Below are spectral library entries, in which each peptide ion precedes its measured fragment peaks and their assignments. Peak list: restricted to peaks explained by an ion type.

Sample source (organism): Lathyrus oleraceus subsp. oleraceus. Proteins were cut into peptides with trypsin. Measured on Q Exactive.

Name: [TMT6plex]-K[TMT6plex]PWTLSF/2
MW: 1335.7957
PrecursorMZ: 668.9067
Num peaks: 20
120.081 12 imm. F
159.092 6 imm. W
166.086 13 y1
230.170 100 cleaved tag
253.118 13 y2
367.176 9 int. PWT-18
385.187 17 int. PWT
559.433 45 a1
587.428 62 b1
750.383 4 y6
842.563 76 a3
870.558 52 b3
943.616 80 a4
953.596 22 b4-18
971.606 73 b4
1056.699 29 a5
1084.692 16 b5
1143.728 6 a6
1171.723 10 b6
1336.798 12 parent
How sure: fairly confident, 95%

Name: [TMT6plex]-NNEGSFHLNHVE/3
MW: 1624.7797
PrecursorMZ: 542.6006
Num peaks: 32
110.072 100 imm. H
120.081 22 imm. F
148.061 7 y1
209.140 2 int. HV-28
223.155 2 int. HL-28
224.114 4 int. NH-28
230.170 23 cleaved tag
237.135 2 int. HV
247.129 4 y2
251.150 4 int. HL
252.109 6 int. NH
316.219 2 a1
344.213 11 b1
365.193 8 int. HLN
384.188 3 y3
430.261 4 a2
441.230 2 b2-17
458.256 19 b2
559.305 4 a3
587.299 14 b3
644.320 14 b4
703.359 12 a5
713.342 9 b5-18
731.352 32 b5
748.372 3 y6
850.427 14 a6
860.410 11 b6-18
878.420 44 b6
987.480 20 a7
1015.480 32 b7
1128.562 9 b8
1242.608 15 b9
How sure: confident, 99%

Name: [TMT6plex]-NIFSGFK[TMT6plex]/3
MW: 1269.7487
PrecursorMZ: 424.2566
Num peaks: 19
120.081 100 imm. F
145.061 1 int. SG
230.170 28 cleaved tag
316.218 12 a1
344.213 77 b1
359.249 2 y1-17
376.275 49 y1
429.302 35 a2
457.297 46 b2
523.344 11 y2
576.371 3 a3
580.365 10 y3
604.365 8 b3
663.401 1 a4
667.398 11 y4
673.386 3 b4-18
691.396 3 b4
730.406 2 b5-18
748.419 2 b5
How sure: confident, 99%

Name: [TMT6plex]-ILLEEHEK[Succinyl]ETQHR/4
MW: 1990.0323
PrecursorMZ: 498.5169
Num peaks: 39
110.072 99 imm. H
112.087 6 imm. R-17
156.593 5 y2^2+
158.093 6 y1-17
175.119 52 y1
230.170 68 cleaved tag
239.114 11 int. EH-28
249.098 31 int. EH-18
267.109 26 int. EH
294.167 4 y2-18
295.151 10 y2-17
312.178 32 y2
315.259 39 a1
343.254 97 b1
378.141 16 int. EEH-18
396.151 11 int. EEH
423.210 25 y3-17
428.344 10 a2
440.237 17 y3
456.338 100 b2
524.257 5 y4-17
541.284 20 y4
541.427 5 a3
569.422 38 b3
652.314 5 y5-18
653.305 4 y5-17
670.326 16 y5
670.466 6 a4
698.465 31 b4
799.513 5 a5
827.508 43 b5
898.439 7 y6
936.572 4 a6
964.567 20 b6
1009.469 5 y7-18
1027.478 9 y7
1093.613 20 b7
1164.539 4 y8
1321.710 4 b8
How sure: fairly confident, 90%

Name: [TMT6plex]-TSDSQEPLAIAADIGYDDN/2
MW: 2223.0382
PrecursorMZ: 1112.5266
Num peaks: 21
133.061 17 y1
136.076 24 imm. Y
230.170 28 cleaved tag
231.061 10 y2-17
248.088 13 y2
258.108 11 int. AAD
282.182 13 int. PLA
286.140 8 int. DIG
300.153 4 int. ADI
331.218 7 b1
336.117 9 int. GYD
394.123 5 int. YDD
533.277 47 b3
620.307 11 b4
720.373 12 a5
748.366 26 b5
849.416 29 a6
877.410 100 b6
974.465 13 b7
1087.542 16 b8
1158.583 19 b9
How sure: confident, 99%

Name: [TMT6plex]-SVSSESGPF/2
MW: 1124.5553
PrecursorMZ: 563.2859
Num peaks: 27
120.081 3 imm. F
145.061 1 int. SG
155.081 21 int. GP
166.086 4 y1
230.170 26 cleaved tag
242.114 2 int. SGP
263.139 100 y2
289.207 10 a1
317.202 40 b1
320.160 6 y3
388.276 18 a2
398.260 4 b2-18
416.271 35 b2
475.308 7 a3
485.292 11 b3-18
503.303 41 b3
572.324 21 b4-18
590.335 44 b4
691.382 34 a5
701.365 11 b5-18
719.377 53 b5
778.414 20 a6
788.398 10 b6-18
806.409 36 b6
835.435 6 a7
845.421 15 b7-18
863.430 21 b7
How sure: confident, 99%